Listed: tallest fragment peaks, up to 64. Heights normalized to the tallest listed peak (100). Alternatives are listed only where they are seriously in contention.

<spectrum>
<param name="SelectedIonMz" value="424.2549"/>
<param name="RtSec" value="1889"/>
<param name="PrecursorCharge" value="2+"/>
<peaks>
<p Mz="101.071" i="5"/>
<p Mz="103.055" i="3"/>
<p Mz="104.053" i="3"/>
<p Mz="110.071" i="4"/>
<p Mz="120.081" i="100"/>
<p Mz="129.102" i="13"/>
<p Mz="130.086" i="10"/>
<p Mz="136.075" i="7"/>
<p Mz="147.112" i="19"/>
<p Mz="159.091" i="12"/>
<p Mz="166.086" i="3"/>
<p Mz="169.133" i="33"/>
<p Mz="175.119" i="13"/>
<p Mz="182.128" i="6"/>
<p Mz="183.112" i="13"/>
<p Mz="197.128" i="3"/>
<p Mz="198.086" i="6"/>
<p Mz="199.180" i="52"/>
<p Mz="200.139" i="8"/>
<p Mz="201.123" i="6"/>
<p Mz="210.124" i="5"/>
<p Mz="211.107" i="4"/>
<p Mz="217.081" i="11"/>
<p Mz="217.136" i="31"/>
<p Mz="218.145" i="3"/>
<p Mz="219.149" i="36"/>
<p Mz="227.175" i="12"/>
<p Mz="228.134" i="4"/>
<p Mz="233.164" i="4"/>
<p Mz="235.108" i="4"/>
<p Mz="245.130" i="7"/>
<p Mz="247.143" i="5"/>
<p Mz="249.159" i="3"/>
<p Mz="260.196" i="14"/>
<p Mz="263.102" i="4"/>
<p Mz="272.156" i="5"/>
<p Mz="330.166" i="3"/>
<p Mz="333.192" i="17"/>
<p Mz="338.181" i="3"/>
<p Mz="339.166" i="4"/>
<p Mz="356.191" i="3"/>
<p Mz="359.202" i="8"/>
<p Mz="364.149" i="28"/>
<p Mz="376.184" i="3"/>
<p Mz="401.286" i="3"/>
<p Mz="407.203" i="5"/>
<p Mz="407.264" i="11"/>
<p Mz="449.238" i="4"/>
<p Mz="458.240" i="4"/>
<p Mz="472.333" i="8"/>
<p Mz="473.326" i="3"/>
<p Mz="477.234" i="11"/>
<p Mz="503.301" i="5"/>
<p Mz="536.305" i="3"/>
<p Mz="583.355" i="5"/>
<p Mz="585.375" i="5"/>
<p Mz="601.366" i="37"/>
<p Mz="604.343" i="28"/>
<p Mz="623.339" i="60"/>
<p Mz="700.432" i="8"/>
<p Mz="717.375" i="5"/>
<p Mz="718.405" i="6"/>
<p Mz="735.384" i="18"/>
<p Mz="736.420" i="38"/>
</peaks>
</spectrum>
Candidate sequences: {"FVEALLR": "45%", "FVEALIR": "45%"}
Neutral mass: 846.495 Da
Labelled peaks, assuming the first: 120.08 -> F immonium, 175.12 -> y1, 219.15 -> a2, 247.14 -> b2, 376.18 -> b3, 401.29 -> y3, 583.36 -> y5-H2O, 601.37 -> y5, 700.43 -> y6

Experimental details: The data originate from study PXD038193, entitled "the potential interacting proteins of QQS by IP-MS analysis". The origin of the sample is Arabidopsis thaliana. Recorded for this sample: material: anthers; time: flower stage 12-15; genotype: wild type; extract: anti-FLAG immunoprecipitation. Peptides were generated by digestion with trypsin. Precursors were fragmented using HCD; instrument: LTQ.